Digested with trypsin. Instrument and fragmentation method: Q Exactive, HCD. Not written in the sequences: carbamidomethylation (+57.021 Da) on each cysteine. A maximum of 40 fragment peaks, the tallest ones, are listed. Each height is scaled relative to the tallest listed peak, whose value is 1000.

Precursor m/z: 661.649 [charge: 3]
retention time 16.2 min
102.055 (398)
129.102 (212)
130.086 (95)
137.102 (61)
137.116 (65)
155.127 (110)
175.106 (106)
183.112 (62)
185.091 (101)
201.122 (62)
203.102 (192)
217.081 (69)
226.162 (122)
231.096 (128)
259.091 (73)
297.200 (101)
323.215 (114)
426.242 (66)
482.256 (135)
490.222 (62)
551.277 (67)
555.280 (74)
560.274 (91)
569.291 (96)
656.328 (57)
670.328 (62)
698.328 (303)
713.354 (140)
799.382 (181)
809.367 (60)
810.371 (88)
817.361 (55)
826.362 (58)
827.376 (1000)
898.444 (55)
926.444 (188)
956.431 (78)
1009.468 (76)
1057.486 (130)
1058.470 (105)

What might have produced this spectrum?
{"R[Label:13C(6)15N(4)]SEVSEEVTENGTEEAAK[Label:13C(6)15N(2)]": "99%"}

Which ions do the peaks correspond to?
mz,ion
155.127,y1
226.162,y2
297.200,y3
426.242,y4
555.280,y5
656.328,y6
713.354,y7
956.431,y9
1057.486,y10
482.256,b4
569.291,b5
698.328,b6
827.376,b7
926.444,b8
137.116,y1-H2O
810.371,y8-NH3
551.277,b5-H2O
809.367,b7-H2O
1009.468,b9-H2O
799.382,a7
898.444,a8
183.112,VT-H2O internal
201.122,VT internal
203.102,TE-CO internal
217.081,SE internal
231.096,TE internal
259.091,EE internal
102.055,imm(E)